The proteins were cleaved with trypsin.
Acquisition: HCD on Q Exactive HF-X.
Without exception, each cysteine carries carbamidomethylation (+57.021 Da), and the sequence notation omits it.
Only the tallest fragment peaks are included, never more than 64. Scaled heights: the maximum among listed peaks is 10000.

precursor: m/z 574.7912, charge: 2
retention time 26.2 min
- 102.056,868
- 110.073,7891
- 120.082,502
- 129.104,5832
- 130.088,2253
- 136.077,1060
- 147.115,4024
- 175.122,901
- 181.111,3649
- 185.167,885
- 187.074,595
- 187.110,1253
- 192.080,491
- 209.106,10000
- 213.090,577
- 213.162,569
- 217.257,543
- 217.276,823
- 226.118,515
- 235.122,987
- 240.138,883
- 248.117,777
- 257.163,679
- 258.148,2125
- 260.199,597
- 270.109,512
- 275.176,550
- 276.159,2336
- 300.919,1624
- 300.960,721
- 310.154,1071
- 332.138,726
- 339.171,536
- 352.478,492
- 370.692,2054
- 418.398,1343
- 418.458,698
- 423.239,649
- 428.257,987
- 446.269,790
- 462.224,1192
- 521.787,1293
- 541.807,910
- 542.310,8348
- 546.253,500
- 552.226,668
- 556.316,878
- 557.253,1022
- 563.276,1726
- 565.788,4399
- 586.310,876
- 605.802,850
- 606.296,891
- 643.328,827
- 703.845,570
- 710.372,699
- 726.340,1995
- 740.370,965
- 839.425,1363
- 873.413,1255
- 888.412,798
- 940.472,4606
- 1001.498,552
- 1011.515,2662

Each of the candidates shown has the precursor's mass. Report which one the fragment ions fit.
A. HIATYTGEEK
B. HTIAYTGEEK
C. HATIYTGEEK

C (HATIYTGEEK). Totals of matched b and y ions: 8 for A, 8 for B and 12 for C.

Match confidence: confident
Ion assignments: 102.056: E immonium | 110.073: H immonium | 129.104: y1-H2O+ | 130.088: y1-NH3+ | 136.077: Y immonium | 147.115: y1+ | 181.111: a2+ | 187.074: internal GE | 209.106: b2+ | 258.148: y2-H2O+ | 276.159: y2+ | 310.154: b3+ | 423.239: b4+ | 462.224: y4+ | 546.253: y5-NH3+ | 563.276: y5+ | 565.788: parent-H2O++ | 586.310: b5+ | 726.340: y6+ | 839.425: y7+ | 873.413: b8+ | 940.472: y8+ | 1011.515: y9+